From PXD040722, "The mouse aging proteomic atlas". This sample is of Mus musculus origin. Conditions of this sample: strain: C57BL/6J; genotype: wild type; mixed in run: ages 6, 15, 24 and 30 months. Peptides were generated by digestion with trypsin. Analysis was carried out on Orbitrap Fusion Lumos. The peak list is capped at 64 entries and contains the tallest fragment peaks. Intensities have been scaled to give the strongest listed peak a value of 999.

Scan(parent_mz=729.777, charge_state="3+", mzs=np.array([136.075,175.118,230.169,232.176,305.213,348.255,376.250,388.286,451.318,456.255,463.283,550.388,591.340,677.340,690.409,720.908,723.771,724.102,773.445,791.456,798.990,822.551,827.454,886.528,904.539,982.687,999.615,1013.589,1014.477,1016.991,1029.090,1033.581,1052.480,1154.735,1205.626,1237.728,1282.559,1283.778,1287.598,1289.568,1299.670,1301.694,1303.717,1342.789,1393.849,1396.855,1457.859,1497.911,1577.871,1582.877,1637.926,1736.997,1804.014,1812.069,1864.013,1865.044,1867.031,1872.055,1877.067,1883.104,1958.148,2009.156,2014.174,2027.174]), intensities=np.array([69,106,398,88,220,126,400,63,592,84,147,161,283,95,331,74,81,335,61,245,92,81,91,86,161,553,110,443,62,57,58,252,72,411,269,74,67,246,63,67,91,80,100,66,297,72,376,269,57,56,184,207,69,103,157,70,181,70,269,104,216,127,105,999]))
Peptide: [TMTpro]-ASQVTLEGDK[TMTpro]VK[TMTpro] (almost certain)
Share of listed intensity explained: 51%; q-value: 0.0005
Labelled peaks: y_1 451.318 | y_3 982.687 | y_5 1154.735 | b_1 376.250 | precursor-NH3^3 724.102 | b_4 690.409 | b_3 591.340 | b_9 1205.626 | y_8 1497.911 | b_7 1033.581 | y_6 1283.778 | b_5 791.456 | whole tag 305.213 | b_11 1736.997 | b_10 1637.926 | b_6 904.539 | y_2 550.388 | b_2 463.283 | a_1 348.255 | y_11 1812.069 | y_9^2 798.990 | b_6-H2O 886.528 | precursor-H2O^3 723.771 | y_7 1396.855 | b_5-H2O 773.445